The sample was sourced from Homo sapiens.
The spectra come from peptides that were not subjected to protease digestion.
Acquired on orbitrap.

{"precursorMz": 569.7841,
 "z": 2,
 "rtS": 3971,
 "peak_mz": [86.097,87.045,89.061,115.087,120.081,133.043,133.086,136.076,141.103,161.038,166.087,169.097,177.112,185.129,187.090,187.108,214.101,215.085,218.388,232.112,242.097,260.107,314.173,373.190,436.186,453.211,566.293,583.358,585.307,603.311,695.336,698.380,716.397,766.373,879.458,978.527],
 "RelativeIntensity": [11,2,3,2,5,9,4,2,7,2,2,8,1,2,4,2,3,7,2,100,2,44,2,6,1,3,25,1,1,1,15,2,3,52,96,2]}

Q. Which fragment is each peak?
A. 453.21 [y3], 566.29 [y4], 695.34 [y5], 766.37 [y6], 879.46 [y7], 978.53 [y8], 161.04 [b2], 260.11 [b3], 373.19 [b4], 436.19 [y3-NH3], 242.10 [b3-H2O], 133.04 [a2], 232.11 [a3], 185.13 [internal-IA], 314.17 [internal-IAE], 86.10 [immonium L/I], 136.08 [immonium Y]

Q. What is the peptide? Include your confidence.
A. GCVIAEIRDY (confidence 0.99)

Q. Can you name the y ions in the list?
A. y3, y4, y5, y6, y7 and y8.

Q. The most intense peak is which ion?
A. Peak m/z 232.112 -> a3: the first 3 residues (GCV), charge 1+, minus CO.